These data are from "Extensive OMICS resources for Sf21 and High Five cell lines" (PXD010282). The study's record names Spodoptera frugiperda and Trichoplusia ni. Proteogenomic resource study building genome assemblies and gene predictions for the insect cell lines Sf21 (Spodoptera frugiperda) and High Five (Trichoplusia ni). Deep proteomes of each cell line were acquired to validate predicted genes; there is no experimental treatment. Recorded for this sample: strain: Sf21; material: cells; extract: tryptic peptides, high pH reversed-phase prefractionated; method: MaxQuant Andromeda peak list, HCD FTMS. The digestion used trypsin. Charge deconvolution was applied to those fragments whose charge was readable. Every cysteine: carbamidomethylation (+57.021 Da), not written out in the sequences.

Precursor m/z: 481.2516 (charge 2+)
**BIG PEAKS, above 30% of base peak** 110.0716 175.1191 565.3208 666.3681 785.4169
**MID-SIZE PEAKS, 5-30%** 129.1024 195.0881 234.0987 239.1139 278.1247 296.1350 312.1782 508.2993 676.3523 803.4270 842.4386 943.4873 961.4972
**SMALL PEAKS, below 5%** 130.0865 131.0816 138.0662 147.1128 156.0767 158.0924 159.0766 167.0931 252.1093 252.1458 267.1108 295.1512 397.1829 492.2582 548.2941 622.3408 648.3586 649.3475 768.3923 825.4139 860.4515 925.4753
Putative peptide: TGHTGPVHR (firm, 99%)
Calculated monoisotopic mass: 960.4890 Da | Mass error: -0.3 ppm | Intensity explained: 84% | Cleavages seen: 7 of 8
Fragment ions:
mz,ion
110.0716,immonium H
666.3681,y6
565.3208,y5
785.4169,y7-H2O
175.1191,y1
296.1350,b3
803.4270,y7
508.2993,y4
195.0881,internal-GH
239.1139,internal-HT
278.1247,b3-H2O
842.4386,y8-H2O
312.1782,y2
961.4972,precursor
295.1512,y2-NH3
397.1829,b4
648.3586,y6-H2O
548.2941,y5-NH3
649.3475,y6-NH3
167.0931,internal-GH-CO
860.4515,y8
158.0924,y1-NH3
159.0766,b2
131.0816,a2